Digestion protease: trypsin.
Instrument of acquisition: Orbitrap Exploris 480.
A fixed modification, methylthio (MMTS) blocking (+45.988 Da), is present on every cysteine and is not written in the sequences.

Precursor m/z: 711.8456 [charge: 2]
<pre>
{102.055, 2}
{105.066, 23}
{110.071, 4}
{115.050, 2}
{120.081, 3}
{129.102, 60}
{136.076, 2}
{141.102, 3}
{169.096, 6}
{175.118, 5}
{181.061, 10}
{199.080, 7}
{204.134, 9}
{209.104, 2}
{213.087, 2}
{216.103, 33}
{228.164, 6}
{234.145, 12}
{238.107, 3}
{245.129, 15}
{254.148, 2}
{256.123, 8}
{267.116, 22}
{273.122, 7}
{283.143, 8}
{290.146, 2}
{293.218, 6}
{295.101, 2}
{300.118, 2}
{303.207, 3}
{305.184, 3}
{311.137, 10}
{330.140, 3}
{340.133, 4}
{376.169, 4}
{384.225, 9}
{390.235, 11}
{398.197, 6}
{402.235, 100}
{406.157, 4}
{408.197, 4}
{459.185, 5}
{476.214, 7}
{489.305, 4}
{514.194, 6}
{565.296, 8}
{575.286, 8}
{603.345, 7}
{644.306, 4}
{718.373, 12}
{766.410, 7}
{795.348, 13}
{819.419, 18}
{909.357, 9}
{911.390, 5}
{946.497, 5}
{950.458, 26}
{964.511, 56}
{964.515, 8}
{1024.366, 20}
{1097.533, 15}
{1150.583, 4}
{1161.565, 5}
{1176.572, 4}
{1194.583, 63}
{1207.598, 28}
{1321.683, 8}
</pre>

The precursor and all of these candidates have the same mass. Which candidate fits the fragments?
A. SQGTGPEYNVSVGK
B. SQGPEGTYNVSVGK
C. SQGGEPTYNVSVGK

C.

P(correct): 99%
Identified fragments:
immonium E: 102.055
y_1-H2O: 129.102
immonium Y: 136.076
y_2: 204.134
a_3: 245.129
b_3: 273.122
y_3: 303.207
b_4: 330.140
y_4: 390.235
b_5: 459.185
PTYN internal: 476.214
y_5: 489.305
PTYNV internal: 575.286
y_6: 603.345
y_7: 766.410
y_9-H2O: 946.497
y_9: 964.511
y_11: 1150.583
y_12: 1207.598